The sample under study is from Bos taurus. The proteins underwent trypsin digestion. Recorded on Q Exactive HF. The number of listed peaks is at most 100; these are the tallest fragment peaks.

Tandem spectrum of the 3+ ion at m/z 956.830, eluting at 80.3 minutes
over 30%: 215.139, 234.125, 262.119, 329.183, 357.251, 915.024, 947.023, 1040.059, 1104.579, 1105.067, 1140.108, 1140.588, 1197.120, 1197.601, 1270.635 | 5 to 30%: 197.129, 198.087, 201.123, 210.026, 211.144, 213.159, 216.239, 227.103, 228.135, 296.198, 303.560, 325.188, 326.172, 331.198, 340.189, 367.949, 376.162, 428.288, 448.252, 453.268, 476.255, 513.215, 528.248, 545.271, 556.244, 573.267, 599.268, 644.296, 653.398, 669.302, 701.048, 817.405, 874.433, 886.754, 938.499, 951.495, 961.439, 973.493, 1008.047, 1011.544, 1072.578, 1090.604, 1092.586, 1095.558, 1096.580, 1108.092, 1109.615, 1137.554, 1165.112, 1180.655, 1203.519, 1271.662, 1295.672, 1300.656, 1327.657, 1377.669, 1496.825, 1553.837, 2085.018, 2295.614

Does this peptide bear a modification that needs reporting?
Affirmative: oxidation on M14.

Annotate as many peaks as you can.
y3+ +PLK (357.251); y6+ +PAQ (653.398); y9+ +NWR (1109.615); y10+ +A (1180.655); y13+ +LM[Oxidation]L (1553.837); y16++ +PEL (947.023); y17++ +E (1011.544); y18++ +G (1040.059); y19++ +E (1104.579); y20++ +A (1140.108); y21++ +N (1197.120); y22++ +F (1270.635); y23++ +N (1327.657); b2+ +TL (215.139); b3+ +N (329.183); b4+ +F (476.255); y9-NH3+ (1092.586); y16-CH4SO++ (915.024); y16-NH3++ (938.499); y19-CH4SO++ (1072.578); y19-H2O++ (1095.558); y20-CH4SO++ (1108.092); y21-CH4SO++ (1165.112); y23-CH4SO++ (1295.672); b2-H2O+ (197.129); b5-NH3+ (573.267); b6-NH3+ (644.296); a4+ (448.252); internal PL (211.144); internal EP (227.103); internal LN (228.135); internal NF-CO (234.125); internal NF (262.119); internal PEL (340.189); internal NFN (376.162); internal PELL (453.268)

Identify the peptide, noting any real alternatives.
- TLNFNAEGEPELLM[Oxidation]LANWRPAQPLK (0.98)

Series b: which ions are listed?
b2, b3 and b4.

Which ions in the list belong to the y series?
y3, y6, y9, y10, y13, y16, y17, y18, y19, y20, y21, y22 and y23.

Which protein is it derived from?
Carbonic anhydrase 2 (CA2, P00921), residues 227 to 251.

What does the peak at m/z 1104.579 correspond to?
The ion y19++ gives the peak at m/z 1104.579; it corresponds to the last 19 residues (EGEPELLMLANWRPAQPLK), charge 2+.